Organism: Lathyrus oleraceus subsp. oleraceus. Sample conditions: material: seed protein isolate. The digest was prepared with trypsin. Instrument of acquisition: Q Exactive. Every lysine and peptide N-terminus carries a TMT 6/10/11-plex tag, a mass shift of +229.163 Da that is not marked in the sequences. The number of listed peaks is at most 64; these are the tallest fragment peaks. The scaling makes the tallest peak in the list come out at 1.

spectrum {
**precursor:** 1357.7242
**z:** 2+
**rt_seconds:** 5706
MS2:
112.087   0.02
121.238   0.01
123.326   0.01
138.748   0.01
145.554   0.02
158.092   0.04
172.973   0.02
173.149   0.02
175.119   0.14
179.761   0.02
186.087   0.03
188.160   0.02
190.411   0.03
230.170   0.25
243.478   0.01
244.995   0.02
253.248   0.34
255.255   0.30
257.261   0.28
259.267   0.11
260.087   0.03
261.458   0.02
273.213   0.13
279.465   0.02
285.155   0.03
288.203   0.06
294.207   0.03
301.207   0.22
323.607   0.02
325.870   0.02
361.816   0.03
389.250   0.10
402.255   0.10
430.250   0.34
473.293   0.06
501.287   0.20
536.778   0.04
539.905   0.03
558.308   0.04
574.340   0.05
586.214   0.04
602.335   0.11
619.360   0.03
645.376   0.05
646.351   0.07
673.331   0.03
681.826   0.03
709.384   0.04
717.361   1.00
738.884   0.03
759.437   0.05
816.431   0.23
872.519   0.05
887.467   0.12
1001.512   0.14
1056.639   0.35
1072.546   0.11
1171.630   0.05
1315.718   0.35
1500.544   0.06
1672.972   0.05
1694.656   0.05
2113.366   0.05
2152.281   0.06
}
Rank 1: AEATDVANAVLDGSDAILLGAETLR
Reliability: secure, 99%
Alternatives: none
Mods: only the fixed ones
Calculated monoisotopic mass: 2713.4337 Da
Precursor error: +0.1 ppm
Bonds covered: 17 of 24
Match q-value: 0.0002
Precursor neutral mass: 2713.434 Da
Residues the ladder does not order: V10-D12, G13-D15, A16-I17, G20-E22
Fragment assignments: 112.087 imm(R-NH3), 158.092 y1-NH3, 175.119 y1, 186.087 int AN, 230.170 tag ion, 260.087 int DGS, 273.213 a1, 285.155 int VAN, 288.203 y2, 301.207 b1, 389.250 y3, 402.255 a2, 430.250 b2, 473.293 a3, 501.287 b3, 574.340 a4, 602.335 b4, 646.351 y6, 717.361 b5, 759.437 y7, 816.431 b6, 872.519 y8, 887.467 b7, 1001.512 b8, 1056.639 y10, 1072.546 b9, 1315.718 y13